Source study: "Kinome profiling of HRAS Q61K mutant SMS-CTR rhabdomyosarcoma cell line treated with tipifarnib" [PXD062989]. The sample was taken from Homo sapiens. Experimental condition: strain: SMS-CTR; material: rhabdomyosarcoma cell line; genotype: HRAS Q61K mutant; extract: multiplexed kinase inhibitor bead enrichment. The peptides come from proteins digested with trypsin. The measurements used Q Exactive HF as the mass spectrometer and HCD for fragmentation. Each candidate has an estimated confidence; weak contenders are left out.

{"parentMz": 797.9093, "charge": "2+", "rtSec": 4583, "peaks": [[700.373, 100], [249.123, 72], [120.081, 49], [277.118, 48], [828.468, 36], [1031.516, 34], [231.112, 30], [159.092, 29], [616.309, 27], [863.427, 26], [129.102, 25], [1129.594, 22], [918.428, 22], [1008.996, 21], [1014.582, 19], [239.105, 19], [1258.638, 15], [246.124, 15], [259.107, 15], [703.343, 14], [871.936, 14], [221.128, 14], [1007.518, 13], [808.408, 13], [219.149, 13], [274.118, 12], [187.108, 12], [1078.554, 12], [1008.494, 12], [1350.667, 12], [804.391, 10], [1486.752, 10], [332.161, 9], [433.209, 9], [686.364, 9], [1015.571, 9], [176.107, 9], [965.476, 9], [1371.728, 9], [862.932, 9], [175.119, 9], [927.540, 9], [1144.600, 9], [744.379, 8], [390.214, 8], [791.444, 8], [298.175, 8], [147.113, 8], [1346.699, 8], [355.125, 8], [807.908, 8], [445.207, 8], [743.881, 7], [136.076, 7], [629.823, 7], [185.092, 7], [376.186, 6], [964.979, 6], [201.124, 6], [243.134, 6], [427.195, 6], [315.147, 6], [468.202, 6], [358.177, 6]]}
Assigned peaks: 147.11 (y1), 390.21 (y3), 616.31 (y5), 703.34 (y6), 804.39 (y7), 918.43 (y8), 1031.52 (y9), 1144.60 (y10), 1346.70 (y12), 249.12 (b2), 129.10 (y1-H2O), 231.11 (b2-H2O), 332.16 (b3-H2O), 433.21 (b4-H2O), 221.13 (a2), 120.08 (imm(F)), 159.09 (imm(W))
Plausible peptides:
1. FTTTLLNTSPEGWK, 0.99
Modified residues: none | Calculated mass: 1593.8039 Da | Error: +0.1 ppm | Backbone bonds with an ion: 9 of 13 | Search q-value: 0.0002 | From protein: DNA-dependent protein kinase catalytic subunit (PRKDC, P78527) | Residues: 1344-1357 | Taxon: Homo sapiens | Precursor neutral mass: 1593.804 Da | Peptide ends: one end was not made by the enzyme | Residues whose order the peaks leave open: F1-T2, P10-E11, G12-W13